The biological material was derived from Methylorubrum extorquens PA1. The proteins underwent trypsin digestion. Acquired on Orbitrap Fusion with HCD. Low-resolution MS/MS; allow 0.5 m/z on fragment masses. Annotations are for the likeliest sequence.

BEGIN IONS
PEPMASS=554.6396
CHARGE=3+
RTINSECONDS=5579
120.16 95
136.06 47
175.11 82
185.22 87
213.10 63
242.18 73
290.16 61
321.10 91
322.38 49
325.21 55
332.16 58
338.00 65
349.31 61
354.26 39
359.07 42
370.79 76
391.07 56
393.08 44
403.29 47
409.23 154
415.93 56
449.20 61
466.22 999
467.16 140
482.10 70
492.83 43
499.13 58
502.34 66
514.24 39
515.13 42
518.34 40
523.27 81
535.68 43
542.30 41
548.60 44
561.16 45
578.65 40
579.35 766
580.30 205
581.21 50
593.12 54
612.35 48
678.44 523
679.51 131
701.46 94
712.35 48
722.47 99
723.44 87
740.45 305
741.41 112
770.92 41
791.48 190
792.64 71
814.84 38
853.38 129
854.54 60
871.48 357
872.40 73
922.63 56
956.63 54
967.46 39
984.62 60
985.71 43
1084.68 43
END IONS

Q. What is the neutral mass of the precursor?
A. (m/z − 1.00728) × 3 = 1660.897 Da.

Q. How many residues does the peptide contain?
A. It contains 16 residues.

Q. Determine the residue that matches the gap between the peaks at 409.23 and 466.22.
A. Gap 56.99: glycine (G), residue mass 57.02.

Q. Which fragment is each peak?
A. y1 +R at 175.11, y3 +AY at 409.23, y4 +G at 466.22, y5 +I at 579.35, y5(2+) at 290.16, y6 +V at 678.44, y7 +L at 791.48, y8 +M at 922.63, b8 at 740.45, b8(2+) at 370.79, b9 +M at 871.48, b10 +L at 984.62, b10(2+) at 492.83, b11(2+) +V at 542.30, y2-NH3 at 321.10, y4-NH3 at 449.20, b6-NH3 at 523.27, b8-H2O at 722.47, b9-H2O at 853.38, b10-NH3 at 967.46, imm Y at 136.06, y4 M+1 at 467.16, y5 M+1 at 580.30, y6 M+1 at 679.51, b8 M+1 at 741.41, y7 M+1 at 792.64, b9-H2O M+1 at 854.54, b9 M+1 at 872.40, b10 M+1 at 985.71

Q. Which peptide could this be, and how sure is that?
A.
#1 QAGLLGAEMLVIGAYR (confident, 99%)